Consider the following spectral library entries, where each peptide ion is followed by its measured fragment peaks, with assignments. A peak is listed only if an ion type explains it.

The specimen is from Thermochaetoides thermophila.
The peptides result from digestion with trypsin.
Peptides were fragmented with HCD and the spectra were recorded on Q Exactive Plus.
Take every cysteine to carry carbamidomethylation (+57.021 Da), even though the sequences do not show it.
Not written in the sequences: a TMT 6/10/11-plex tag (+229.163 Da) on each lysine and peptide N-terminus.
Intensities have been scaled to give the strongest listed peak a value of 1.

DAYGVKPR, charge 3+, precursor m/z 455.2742
112.087 0.11 "immonium R-NH3"
136.075 0.17 "immonium Y"
158.092 0.09 "y(1)-NH3"
175.118 0.29 "y(1)"
230.170 0.57 "whole tag"
255.144 0.40 "y(2)-NH3"
272.171 0.24 "y(2)"
345.196 0.26 "b(1)"
388.238 0.06 "a(2)"
393.262 0.07 "y(5)^2"
416.233 0.24 "b(2)"
474.793 0.09 "y(6)^2"
510.312 0.66 "y(7)^2"
514.354 0.10 "internal GVK"
546.825 1.00 "b(6)^2"
579.296 0.12 "b(3)"
612.403 0.12 "y(3)-NH3"
636.318 0.53 "b(4)"
707.393 0.09 "a(5)"
735.386 0.20 "b(5)"
768.492 0.06 "y(5)-NH3"
785.518 0.08 "y(5)"
948.582 0.05 "y(6)"
Chance of being right: 99%

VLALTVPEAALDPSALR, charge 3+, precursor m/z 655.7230
175.119 0.06 "y(1)"
197.128 0.02 "internal VP"
199.107 0.13 "internal PE-CO"
227.102 0.25 "internal PE"
230.170 0.03 "whole tag"
272.165 0.01 "y(5)^2"
298.139 0.21 "internal PEA"
301.242 0.02 "a(1)"
329.238 0.06 "b(1)"
369.176 0.08 "internal PEAA"
442.321 0.10 "b(2)"
446.270 0.01 "y(4)"
482.260 0.02 "internal PEAAL"
485.364 0.01 "a(3)"
513.358 0.27 "b(3)"
525.313 0.02 "y(5)-H2O"
526.296 0.04 "y(5)-NH3"
543.324 1.00 "y(5)"
570.305 0.10 "y(11)^2"
597.286 0.05 "internal PEAALD"
626.443 0.26 "b(4)"
641.321 0.01 "y(6)-NH3"
658.351 0.16 "y(6)"
699.498 0.03 "a(5)"
709.480 0.55 "b(5)-H2O"
727.491 0.54 "b(5)"
771.435 0.16 "y(7)"
798.564 0.04 "a(6)"
808.548 0.30 "b(6)-H2O"
826.559 0.21 "b(6)"
842.471 0.18 "y(8)"
913.509 0.29 "y(9)"
1024.542 0.02 "y(10)-H2O"
1042.552 0.12 "y(10)"
1139.603 0.32 "y(11)"
Chance of being right: 99%

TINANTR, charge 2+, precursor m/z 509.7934
112.087 0.14 "immonium R-NH3"
158.092 0.22 "y(1)-NH3"
175.119 0.77 "y(1)"
230.170 0.88 "whole tag"
259.140 0.28 "y(2)-NH3"
276.166 1.00 "y(2)"
303.222 0.14 "a(1)"
331.217 0.43 "b(1)"
373.182 0.14 "y(3)-NH3"
416.307 0.09 "a(2)"
444.301 0.36 "b(2)"
461.246 0.11 "y(4)"
500.790 0.38 "p-H2O^2"
501.286 0.39 "p-NH3^2"
530.348 0.07 "a(3)"
558.268 0.12 "y(5)-NH3"
558.344 0.80 "b(3)"
575.290 0.26 "y(5)"
601.387 0.18 "a(4)"
629.381 0.66 "b(4)"
688.373 0.51 "y(6)"
715.431 0.16 "a(5)"
743.425 0.77 "b(5)"
816.480 0.15 "a(6)"
844.476 0.29 "b(6)"
Chance of being right: 99%

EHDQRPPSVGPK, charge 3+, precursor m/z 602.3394
110.071 0.03 "immonium H"
230.170 0.19 "whole tag"
285.167 0.04 "internal QR"
331.218 0.04 "a(1)"
359.213 0.11 "b(1)"
376.275 0.05 "y(1)"
407.256 0.02 "y(6)^2"
439.720 0.06 "b(5)-NH3^2"
448.233 0.18 "b(5)^2"
455.782 0.18 "y(7)^2"
473.329 0.08 "y(2)"
488.246 0.04 "b(6)-NH3^2"
496.272 0.04 "b(2)"
530.350 0.17 "y(3)"
588.857 0.06 "y(9)-H2O^2"
589.352 0.09 "y(9)-NH3^2"
596.337 0.05 "p-H2O^3"
597.863 1.00 "y(9)^2"
611.299 0.80 "b(3)"
629.420 0.06 "y(4)"
655.376 0.05 "y(10)^2"
715.391 0.02 "y(11)-NH3^2"
716.452 0.05 "y(5)"
723.905 0.18 "y(11)^2"
739.361 0.03 "b(4)"
813.505 0.08 "y(6)"
878.434 0.12 "b(5)-NH3"
895.460 0.03 "b(5)"
910.557 0.28 "y(7)"
Chance of being right: 99%